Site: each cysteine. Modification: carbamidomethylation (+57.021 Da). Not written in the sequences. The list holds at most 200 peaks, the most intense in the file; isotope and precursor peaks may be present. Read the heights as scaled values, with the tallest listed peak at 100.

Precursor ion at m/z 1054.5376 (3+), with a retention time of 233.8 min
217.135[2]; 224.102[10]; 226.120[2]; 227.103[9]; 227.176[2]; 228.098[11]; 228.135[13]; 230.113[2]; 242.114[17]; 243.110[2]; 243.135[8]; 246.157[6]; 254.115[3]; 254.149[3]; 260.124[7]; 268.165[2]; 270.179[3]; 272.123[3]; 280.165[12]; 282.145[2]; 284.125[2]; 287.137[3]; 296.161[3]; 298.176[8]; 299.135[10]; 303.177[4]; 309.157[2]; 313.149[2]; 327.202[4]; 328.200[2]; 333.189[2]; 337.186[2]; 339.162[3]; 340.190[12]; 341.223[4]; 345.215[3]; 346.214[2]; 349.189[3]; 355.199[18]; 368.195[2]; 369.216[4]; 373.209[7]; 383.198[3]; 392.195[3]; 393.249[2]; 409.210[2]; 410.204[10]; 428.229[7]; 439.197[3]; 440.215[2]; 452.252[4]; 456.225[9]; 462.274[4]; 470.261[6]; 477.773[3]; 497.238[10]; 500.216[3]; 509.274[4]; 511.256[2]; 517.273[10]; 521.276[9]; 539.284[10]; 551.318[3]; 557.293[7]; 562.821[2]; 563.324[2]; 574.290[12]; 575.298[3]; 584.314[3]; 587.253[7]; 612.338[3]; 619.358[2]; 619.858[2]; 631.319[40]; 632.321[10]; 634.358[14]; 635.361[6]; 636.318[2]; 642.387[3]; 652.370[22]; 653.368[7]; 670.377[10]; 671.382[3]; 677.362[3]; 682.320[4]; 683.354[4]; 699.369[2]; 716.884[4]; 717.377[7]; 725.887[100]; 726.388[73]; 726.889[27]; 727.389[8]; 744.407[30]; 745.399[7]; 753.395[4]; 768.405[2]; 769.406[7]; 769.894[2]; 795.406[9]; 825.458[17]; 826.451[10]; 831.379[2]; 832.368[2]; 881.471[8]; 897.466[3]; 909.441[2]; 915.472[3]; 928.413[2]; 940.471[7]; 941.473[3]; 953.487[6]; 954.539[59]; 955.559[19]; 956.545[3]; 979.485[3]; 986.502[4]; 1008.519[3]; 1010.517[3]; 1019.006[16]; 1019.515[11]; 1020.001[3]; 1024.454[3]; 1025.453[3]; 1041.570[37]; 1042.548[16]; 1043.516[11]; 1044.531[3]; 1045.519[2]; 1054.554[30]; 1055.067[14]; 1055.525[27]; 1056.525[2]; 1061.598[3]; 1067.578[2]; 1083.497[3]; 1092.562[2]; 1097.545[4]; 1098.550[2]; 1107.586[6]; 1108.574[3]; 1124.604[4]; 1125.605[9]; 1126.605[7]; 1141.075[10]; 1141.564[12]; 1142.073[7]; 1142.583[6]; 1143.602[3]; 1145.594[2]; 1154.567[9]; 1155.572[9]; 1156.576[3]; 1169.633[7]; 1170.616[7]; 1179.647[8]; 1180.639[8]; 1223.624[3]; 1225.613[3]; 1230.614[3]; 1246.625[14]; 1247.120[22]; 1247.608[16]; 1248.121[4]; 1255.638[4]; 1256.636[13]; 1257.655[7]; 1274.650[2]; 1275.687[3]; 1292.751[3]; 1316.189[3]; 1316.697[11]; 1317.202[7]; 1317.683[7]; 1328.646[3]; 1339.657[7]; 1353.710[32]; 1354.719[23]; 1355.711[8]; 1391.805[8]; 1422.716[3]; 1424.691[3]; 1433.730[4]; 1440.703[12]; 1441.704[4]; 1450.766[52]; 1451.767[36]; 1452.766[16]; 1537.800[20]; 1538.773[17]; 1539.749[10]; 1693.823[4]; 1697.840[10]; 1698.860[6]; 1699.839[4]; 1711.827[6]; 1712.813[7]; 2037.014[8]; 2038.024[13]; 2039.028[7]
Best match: ATSLPSIPNPFPELCSPPSQSPILGGPSSAR - 99%
Modified residues: only the fixed ones
Calculated mass: 3160.5863 Da
Cleavages seen: 21 of 30
Protein match: Growth factor receptor-bound protein 7 (GRB7, Q14451)
Residues: 61-91
Species: Homo sapiens
Precursor neutral mass: 3160.591 Da
Peak assignments: 725.887 (y15^2), 726.388 (y15^2 13C), 954.539 (y10), 1450.766 (y15), 631.319 (y7), 1041.570 (y11), 1451.767 (y15 13C), 1353.710 (y14), 744.407 (y8), 726.889 (y15^2 13C2), 1354.719 (y14 13C), 1247.120 (y24^2 13C), 652.370 (b7-18), 1537.800 (y16), 355.199 (b4-18), 242.114 (b3-18), 1019.006 (y20^2), 1452.766 (y15 13C2), 1246.625 (y24^2), 228.135 (internal LGG), 2038.024 (y20 13C), 280.165 (internal SLP-18), 574.290 (y6), 340.190 (internal PEL), 1019.515 (y20^2 13C), 517.273 (y5), 670.377 (b7), 1141.075 (y22^2), 539.284 (b6-18), 1697.840 (y17), 632.321 (y7 13C), 299.135 (internal GGPS), 410.204 (internal PPSQ), 497.238 (internal PPSQS), 456.225 (internal PNPF), 227.103 (internal PE), 1125.605 (b11), 2037.014 (y20), 243.135 (internal EL), 298.176 (internal SLP), 727.389 (y15^2 13C3), 1355.711 (y14 13C2), 881.471 (b9), 653.368 (b7-18 13C), 717.377 (y15-17^2), 1169.633 (y12), 2039.028 (y20 13C2), 373.209 (b4), 587.253 (internal PELCS), 769.406 (y16^2), 260.124 (b3), 557.293 (b6), 1126.605 (b11 13C), 1711.827 (b16), 470.261 (b5), 1107.586 (b11-18), 246.157 (y2), 509.274 (internal PSIPN), 452.252 (b5-18), 682.320 (internal PNPFPE), 716.884 (y15-18^2), 1693.823 (b16-18), 1433.730 (y15-17), 477.773 (y10^2), 500.216 (internal PELC), 642.387 (a7), 575.298 (y6 13C), 345.215 (a4), 254.115 (internal PSS-18), 1108.574 (b11-17), 272.123 (internal PSS), 671.382 (b7 13C), 677.362 (y14^2), 1092.562 (y21^2), 313.149 (internal PSQ), 282.145 (internal SPP), 333.189 (y3), 227.176 (internal IL), 309.157 (internal PNP)

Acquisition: The analysed material came from Homo sapiens. Enzyme: trypsin. Fragmentation type: HCD.